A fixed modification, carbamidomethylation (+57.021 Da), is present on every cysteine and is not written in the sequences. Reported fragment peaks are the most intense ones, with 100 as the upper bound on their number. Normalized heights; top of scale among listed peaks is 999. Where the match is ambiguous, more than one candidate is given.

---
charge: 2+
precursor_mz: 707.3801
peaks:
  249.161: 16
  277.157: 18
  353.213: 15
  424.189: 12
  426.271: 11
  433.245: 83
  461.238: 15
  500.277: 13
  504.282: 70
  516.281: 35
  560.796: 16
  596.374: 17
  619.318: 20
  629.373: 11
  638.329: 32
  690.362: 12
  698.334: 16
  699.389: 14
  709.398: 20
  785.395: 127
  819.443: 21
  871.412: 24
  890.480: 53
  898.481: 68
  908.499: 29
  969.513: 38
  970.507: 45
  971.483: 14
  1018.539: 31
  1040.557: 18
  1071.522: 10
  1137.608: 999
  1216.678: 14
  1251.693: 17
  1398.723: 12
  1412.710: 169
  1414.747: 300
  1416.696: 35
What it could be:
1. YIPAAIFK[hydroxyisobutyryl]GHPN - very likely
PTMs: hydroxyisobutyrylation on K8
Precursor error: +0.3 ppm
Matched intensity: 56%
Bond coverage: 7 of 11
From protein: Aldo-keto reductase family 1 member C21 (Akr1c21, Q91WR5)
Residues: 305-316
Protein's organism: Mus musculus
Order not shown by the fragments: Y1-I2, G9-N12
Peak assignments: a2 = 249.161, b2 = 277.157, y4 = 424.189, b5 = 516.281, y10-NH3²⁺ = 560.796, b6 = 629.373, y5 = 638.329, y6 = 785.395, y7 = 898.481, y8 = 969.513, y9 = 1040.557, y10 = 1137.608

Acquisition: Sample organism: Mus musculus. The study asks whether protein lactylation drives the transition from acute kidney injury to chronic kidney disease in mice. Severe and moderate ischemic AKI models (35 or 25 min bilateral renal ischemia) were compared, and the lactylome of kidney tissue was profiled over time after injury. Experimental condition: material: kidney. Digestion protease: trypsin. Measurements were performed with timsTOF Pro as the instrument. These are deconvoluted peaks, so an ion of higher charge, the precursor included, can appear at its 1+ m/z.